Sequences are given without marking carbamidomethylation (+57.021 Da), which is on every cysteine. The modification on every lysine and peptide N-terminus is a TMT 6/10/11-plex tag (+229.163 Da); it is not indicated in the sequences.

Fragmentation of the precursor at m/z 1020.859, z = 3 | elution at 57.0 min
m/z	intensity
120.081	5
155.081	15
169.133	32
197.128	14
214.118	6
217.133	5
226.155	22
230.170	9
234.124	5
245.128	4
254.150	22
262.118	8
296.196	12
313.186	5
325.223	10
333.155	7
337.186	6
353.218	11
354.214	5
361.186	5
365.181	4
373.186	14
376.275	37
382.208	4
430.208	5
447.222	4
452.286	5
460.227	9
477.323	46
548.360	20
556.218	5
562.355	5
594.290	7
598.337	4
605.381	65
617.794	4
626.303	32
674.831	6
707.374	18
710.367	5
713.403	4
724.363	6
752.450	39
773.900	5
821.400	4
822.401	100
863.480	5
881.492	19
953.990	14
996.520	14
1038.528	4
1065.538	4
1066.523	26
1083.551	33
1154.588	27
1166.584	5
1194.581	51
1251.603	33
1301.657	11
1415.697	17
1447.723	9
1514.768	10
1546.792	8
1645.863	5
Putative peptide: GCFLDPFQGPVVVNFASDEFGATK (prob. 99%)
Modifications: only the fixed ones
Molecular formula: C135[13C]8H212N30[15N]2O40S
Neutral mass: 3059.555 Da
Order not shown by the fragments: G1-C2, P6-F7, P10-V11
Fragment ions:
376.275	y1
477.323	y2
548.360	y3
605.381	y4
752.450	y5
881.492	y6
996.520	y7
1083.551	y8
1154.588	y9
1301.657	y10
1415.697	y11
1514.768	y12
447.222	b2
594.290	b3
707.374	b4
822.401	b5
1066.523	b7
1194.581	b8
1251.603	b9
1447.723	b11
1546.792	b12
1645.863	b13
863.480	y6-H2O
1065.538	y8-H2O
1038.528	a7
1166.584	a8
155.081	internal-GP
169.133	internal-PV-CO
197.128	internal-PV
214.118	internal-VN
217.133	internal-PF-CO
234.124	internal-NF-CO
245.128	internal-PF
254.150	internal-GPV
262.118	internal-NF
296.196	internal-PVV
313.186	internal-VVN
333.155	internal-FQG
353.218	internal-GPVV
361.186	internal-VNF
373.186	internal-PFQ
382.208	internal-QGPV
430.208	internal-PFQG
120.081	imm F
230.170	tag ion

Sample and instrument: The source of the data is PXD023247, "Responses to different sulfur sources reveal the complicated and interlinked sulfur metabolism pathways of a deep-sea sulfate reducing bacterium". The sample was sourced from Oceanidesulfovibrio marinus. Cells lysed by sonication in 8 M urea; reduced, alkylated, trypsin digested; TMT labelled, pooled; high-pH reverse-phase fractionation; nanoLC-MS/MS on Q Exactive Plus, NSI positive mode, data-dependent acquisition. Sample conditions: run type: fraction series; strain: CS1; material: cells. Proteins were digested with trypsin. Measured on Q Exactive Plus (HCD).